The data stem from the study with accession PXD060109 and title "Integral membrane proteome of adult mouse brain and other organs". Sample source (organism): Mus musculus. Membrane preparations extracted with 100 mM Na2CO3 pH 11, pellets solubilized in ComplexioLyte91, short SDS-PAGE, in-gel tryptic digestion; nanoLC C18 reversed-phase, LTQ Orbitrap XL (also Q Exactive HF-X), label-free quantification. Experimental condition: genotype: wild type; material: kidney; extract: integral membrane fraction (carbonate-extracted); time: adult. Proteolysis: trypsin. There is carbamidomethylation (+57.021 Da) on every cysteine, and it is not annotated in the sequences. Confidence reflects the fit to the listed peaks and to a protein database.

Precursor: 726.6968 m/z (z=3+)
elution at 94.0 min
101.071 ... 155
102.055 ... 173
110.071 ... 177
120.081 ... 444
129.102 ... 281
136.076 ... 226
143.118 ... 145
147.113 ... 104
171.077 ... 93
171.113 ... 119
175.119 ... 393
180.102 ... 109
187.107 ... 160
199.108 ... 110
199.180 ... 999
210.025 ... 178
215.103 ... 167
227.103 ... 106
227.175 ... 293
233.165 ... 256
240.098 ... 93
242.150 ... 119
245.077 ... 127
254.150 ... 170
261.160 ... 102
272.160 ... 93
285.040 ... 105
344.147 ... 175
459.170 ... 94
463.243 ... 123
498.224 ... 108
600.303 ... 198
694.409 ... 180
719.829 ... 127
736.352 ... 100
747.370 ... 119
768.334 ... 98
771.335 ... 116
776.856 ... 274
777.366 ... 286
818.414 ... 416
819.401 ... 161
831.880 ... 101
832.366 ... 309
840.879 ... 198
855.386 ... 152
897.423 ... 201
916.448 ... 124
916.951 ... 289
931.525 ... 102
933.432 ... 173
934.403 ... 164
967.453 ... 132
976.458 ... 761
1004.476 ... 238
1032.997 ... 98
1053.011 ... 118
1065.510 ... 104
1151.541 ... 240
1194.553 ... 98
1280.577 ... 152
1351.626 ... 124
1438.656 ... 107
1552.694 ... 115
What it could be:
#1 IIGTLQNSAEFADAFHCRK: 99%
PTMs: only the fixed ones; Elemental formula: C95H148N28O29S; Error: -0.1 ppm; Explained intensity: 62%; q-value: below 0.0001; From protein: Neprilysin (Mme, Q61391); Location: 719-737; Observed mass: 2177.069 Da; Residues whose order the peaks leave open: G3-T4, C17-R18
Assigned peaks: [(101.071, "immonium Q"), (102.055, "immonium E"), (110.071, "immonium H"), (120.081, "immonium F"), (129.102, "y1-18"), (143.118, "internal-IG-28"), (147.113, "y1"), (171.113, "internal-IG"), (199.180, "a2"), (227.175, "b2"), (242.150, "internal-LQ"), (254.150, "internal-IGT-18"), (272.160, "internal-IGT"), (463.243, "y3"), (600.303, "y4"), (719.829, "y12(2+)"), (747.370, "y5"), (768.334, "y13-17(2+)"), (776.856, "y13(2+)"), (818.414, "y6"), (831.880, "y14-18(2+)"), (832.366, "y14-17(2+)"), (840.879, "y14(2+)"), (897.423, "y15(2+)"), (933.432, "y7"), (967.453, "y17-18(2+)"), (976.458, "y17(2+)"), (1004.476, "y8"), (1032.997, "y18(2+)"), (1151.541, "y9"), (1280.577, "y10"), (1351.626, "y11"), (1438.656, "y12"), (1552.694, "y13")]